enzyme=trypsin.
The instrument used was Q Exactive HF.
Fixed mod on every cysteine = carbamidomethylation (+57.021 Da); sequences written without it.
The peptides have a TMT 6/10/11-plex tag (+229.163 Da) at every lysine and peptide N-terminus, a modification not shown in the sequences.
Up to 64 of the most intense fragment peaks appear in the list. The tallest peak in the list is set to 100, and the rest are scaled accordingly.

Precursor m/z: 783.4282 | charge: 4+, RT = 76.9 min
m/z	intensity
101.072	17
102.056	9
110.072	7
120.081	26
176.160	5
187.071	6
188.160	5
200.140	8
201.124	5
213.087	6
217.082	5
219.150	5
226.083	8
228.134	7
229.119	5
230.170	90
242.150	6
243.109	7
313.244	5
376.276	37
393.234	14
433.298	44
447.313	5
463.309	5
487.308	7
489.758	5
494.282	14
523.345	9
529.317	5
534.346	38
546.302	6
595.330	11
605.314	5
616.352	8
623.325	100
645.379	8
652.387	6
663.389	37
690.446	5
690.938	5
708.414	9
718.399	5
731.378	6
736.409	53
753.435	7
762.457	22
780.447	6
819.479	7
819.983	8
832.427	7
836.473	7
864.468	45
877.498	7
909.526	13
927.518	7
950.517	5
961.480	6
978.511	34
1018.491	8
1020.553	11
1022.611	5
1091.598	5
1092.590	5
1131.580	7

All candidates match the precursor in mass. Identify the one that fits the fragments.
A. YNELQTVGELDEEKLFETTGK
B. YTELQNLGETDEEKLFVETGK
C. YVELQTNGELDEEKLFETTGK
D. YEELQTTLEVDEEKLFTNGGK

Answer: B
In terms of matched b and y ions, the counts are 6 for A, 18 for B, 4 for C and 3 for D.

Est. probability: 99%
Ions assigned:
376.276	y1
433.298	y2
534.346	y3
663.389	y4
762.457	y5
909.526	y6
1022.611	y7
819.479	y10²⁺
927.518	y12²⁺
1020.553	y14²⁺
718.399	y15³⁺
393.234	b1
494.282	b2
623.325	b3
736.409	b4
864.468	b5
978.511	b6
1091.598	b7
645.379	y4-H2O
605.314	b3-H2O
961.480	b6-NH3
1131.580	b8-NH3
595.330	a3
708.414	a4
836.473	a5
950.517	a6
187.071	int. GE
200.140	int. NL-CO
201.124	int. VE-CO
217.082	int. TD
228.134	int. NL
229.119	int. VE
242.150	int. LQ
243.109	int. QN
487.308	int. EK
616.352	int. EEK
731.378	int. DEEK
101.072	Q immonium
102.056	E immonium
120.081	F immonium
230.170	tag ion
819.983	y10²⁺ isotope